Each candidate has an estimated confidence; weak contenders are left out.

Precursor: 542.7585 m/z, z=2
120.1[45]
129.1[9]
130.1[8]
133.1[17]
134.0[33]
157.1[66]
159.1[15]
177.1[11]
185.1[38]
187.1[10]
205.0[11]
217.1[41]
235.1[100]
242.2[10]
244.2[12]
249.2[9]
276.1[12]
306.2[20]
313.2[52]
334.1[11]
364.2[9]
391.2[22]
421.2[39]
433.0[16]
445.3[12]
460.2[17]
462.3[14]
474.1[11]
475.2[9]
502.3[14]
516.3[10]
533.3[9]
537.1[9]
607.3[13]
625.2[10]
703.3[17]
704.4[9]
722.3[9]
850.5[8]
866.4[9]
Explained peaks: y1 +D (134.0), y2 +T (235.1), y5 +WGF (625.2), b2 +AI (185.1), b3 +Q (313.2), b4 +F (460.2), b6 +WG (703.3), b7 +F (850.5), y2-H2O (217.1), y3-H2O (364.2), a2 (157.1), F immonium (120.1), W immonium (159.1), b6 13C (704.4)
Candidate: AIQFWGFTD
Est. probability: 0.99
Chemical formula: C53H69N11O14; Intensity explained: 58%; Backbone bonds with an ion: 6 of 8; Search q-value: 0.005; Source protein: Beta-xylanase (xyn10A, Q0PRN5); Position in protein: 302-310; Precursor neutral mass: 1083.502 Da; Specificity: one end was not made by the enzyme; Residues whose order the peaks leave open: A1-I2, W5-G6

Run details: Recorded for this sample: organism: Ruminiclostridium cellulolyticum + Desulfovibrio vulgaris + Methanospirillum hungatei + Methanosaeta concilii; strain: H10 + Hildenborough + JF-1 + GP6; material: cells (quad-culture cell pellet); medium: modified VM medium with 10 g/L cellulose. Cleaved with trypsin. For these measurements the instrument was LTQ Orbitrap Elite and fragmentation was done by HCD. Fragments were measured at unit resolution, so match them within 0.5 m/z.